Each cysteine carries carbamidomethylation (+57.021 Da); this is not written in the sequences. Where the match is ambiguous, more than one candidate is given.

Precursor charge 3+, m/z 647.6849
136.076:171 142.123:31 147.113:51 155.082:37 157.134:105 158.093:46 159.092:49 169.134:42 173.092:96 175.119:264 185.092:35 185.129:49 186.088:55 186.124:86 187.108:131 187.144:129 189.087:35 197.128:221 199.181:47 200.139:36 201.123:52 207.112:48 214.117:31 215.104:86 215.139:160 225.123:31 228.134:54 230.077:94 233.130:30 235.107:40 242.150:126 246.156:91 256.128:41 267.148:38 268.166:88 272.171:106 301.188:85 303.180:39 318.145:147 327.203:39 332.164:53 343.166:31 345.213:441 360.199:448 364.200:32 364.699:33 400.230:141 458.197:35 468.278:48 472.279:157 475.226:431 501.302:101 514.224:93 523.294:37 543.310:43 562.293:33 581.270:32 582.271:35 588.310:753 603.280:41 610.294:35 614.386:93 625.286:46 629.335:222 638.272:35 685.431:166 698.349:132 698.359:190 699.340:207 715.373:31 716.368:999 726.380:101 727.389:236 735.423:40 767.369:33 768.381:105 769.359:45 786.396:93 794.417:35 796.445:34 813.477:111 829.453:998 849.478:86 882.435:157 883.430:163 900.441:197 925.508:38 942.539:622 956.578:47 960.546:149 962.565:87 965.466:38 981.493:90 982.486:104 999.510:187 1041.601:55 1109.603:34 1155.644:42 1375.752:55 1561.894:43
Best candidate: LTATVDNANVLLQIDNAR
Confidence: 99%
Modifications: none
Mass error: +0.1 ppm
Explained intensity: 62%
Protein: Keratin, type I cytoskeletal 14 (KRT14, P02533)
Measured neutral mass: 1940.033 Da
Order taken from the database: L1-T2, A3-A8
Annotation: 175.12 [y1], 246.16 [y2], 360.20 [y3], 475.23 [y4], 588.31 [y5], 716.37 [y6], 829.45 [y7], 942.54 [y8], 1041.60 [y9], 1155.64 [y10], 215.14 [b2], 786.40 [b8], 900.44 [b9], 999.51 [b10], 158.09 [y1-NH3], 458.20 [y4-NH3], 698.36 [y6-H2O], 699.34 [y6-NH3], 925.51 [y8-NH3], 197.13 [b2-H2O], 268.17 [b3-H2O], 468.28 [b5-H2O], 768.38 [b8-H2O], 882.44 [b9-H2O], 981.49 [b10-H2O], 982.49 [b10-NH3], 187.14 [a2], 155.08 [internal TA-H2O], 173.09 [internal TA], 186.09 [internal NA], 186.12 [internal NV-CO], 187.11 [internal VD-CO], 201.12 [internal TV], 214.12 [internal NV], 215.10 [internal VD], 230.08 [internal DN], 242.15 [internal LQ], 327.20 [internal NVL]

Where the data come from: Sample species: Verticillium dahliae JR2. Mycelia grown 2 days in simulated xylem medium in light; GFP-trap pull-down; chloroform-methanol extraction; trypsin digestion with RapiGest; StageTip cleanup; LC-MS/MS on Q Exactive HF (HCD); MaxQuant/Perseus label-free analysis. Sample conditions: strain: JR2; material: mycelium; medium: simulated xylem medium; time: 2 days; extract: GFP pull-down eluate. Cleavage enzyme: trypsin. The data come from Q Exactive HF. Fragment m/z values are singly charged equivalents where a charge could be assigned, and as recorded otherwise.